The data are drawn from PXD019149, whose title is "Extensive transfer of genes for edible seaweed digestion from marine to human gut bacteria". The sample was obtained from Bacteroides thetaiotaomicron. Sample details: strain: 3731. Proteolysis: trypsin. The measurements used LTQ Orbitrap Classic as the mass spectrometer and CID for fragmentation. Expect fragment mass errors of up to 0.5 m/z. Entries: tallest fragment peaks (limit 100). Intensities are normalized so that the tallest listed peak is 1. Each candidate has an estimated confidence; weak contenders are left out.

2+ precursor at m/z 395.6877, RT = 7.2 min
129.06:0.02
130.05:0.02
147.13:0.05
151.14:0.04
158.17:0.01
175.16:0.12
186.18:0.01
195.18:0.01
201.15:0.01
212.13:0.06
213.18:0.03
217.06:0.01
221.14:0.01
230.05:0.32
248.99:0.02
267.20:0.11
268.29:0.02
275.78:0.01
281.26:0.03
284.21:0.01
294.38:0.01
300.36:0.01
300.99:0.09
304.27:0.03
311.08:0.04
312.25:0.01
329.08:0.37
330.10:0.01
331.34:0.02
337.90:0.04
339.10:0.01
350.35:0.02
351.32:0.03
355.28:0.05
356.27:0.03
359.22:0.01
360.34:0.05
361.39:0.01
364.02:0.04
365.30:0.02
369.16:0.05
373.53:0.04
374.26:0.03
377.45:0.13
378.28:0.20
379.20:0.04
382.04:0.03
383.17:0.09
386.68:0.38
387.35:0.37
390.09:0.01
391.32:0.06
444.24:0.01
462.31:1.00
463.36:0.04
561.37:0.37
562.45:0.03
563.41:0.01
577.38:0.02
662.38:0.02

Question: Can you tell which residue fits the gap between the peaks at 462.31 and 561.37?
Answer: Gap of 99.06 observed, consistent with residue mass 99.07 for valine (V).

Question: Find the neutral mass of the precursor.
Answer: Mass (neutral) 789.361 Da, computed as (m/z − 1.00728) × 2.

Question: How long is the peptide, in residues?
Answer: Length: 7 residues.

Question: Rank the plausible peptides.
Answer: DNVASER
Chance of being right: 99%

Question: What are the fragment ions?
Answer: y4 462.31, prec-H2O²⁺ 386.68, b3 329.08, y5 561.37, b2 230.05, y1 175.16, b4-NH3 383.17, a3 300.99, b2-H2O 212.13, y3 391.32, b3-H2O 311.08, y4 13C 463.36, y5²⁺ 281.26, y3-NH3 374.26, y5 13C 562.45, y2 304.27

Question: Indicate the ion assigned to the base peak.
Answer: m/z 462.31 is labelled y4, which refers to the last 4 residues (ASER), charge 1+.

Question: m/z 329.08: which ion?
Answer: That peak, m/z 329.08, is b3: the first 3 residues (DNV), charge 1+.

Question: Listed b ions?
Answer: b2 and b3.